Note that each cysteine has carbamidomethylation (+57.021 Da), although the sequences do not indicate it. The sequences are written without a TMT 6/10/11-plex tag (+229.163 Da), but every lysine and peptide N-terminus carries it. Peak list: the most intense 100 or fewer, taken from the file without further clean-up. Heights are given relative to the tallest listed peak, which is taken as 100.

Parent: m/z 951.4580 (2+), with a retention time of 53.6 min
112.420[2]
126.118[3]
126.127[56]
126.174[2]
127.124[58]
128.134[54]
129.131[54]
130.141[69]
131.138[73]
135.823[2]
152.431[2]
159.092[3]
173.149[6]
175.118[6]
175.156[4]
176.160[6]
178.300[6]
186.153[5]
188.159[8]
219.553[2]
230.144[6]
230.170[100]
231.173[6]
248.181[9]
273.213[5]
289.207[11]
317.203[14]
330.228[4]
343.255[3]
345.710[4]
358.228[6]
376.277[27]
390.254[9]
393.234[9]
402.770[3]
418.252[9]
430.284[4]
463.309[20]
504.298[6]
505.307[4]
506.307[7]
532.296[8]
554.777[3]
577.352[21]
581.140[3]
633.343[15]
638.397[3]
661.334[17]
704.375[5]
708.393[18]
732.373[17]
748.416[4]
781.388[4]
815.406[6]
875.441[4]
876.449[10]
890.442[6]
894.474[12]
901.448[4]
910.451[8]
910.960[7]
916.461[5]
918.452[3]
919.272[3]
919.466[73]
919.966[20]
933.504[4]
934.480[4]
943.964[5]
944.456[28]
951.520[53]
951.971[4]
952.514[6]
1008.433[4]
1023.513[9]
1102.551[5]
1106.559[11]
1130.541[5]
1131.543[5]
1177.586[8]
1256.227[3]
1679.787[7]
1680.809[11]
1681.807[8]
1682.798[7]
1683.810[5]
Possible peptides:
1) STNEAM[Oxidation]EWMNSK (prob. 99%)
Modified residues: oxidation on M6 | Chemical formula: C74[13C]8H130N18[15N]2O27S2 | Monoisotopic mass: 1900.9065 Da | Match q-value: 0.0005 | Protein's organism: Mus musculus | Order not shown by the fragments: none
What each peak is: 230.170 -> intact tag; 131.138 -> reporter ion; 919.466 -> precursor-CH4SO++; 130.141 -> reporter ion; 127.124 -> reporter ion; 126.127 -> reporter ion; 128.134 -> reporter ion; 129.131 -> reporter ion; 944.456 -> b7-CH4SO; 376.277 -> y1; 577.352 -> y3; 463.309 -> y2; 919.966 -> precursor-CH4SO++ 13C; 708.393 -> y4; 661.334 -> b4; 732.373 -> b5; 633.343 -> a4; 317.203 -> b1; 894.474 -> y5; 289.207 -> a1; 1106.559 -> y7-CH4SO; 1023.513 -> y6; 390.254 -> a2; 418.252 -> b2; 1177.586 -> y8-CH4SO; 532.296 -> b3; 815.406 -> b6-CH4SO; 504.298 -> a3; 231.173 -> intact tag 13C; 1130.541 -> b8-CH4SO; 1131.543 -> b8-CH4SO 13C; 704.375 -> a5; 126.118 -> reporter ion; 159.092 -> imm. W

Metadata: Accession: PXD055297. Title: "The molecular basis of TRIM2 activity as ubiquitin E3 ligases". The study covers Homo sapiens and Mus musculus. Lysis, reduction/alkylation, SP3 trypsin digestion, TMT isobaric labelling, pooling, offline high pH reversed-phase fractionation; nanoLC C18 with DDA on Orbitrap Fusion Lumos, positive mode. Experimental condition: method: TMT isobaric labelling, high pH reversed-phase fractionation, nanoLC-MS/MS DDA; fraction: fraction 10. Protease for the digest: trypsin. Fragmentation by HCD.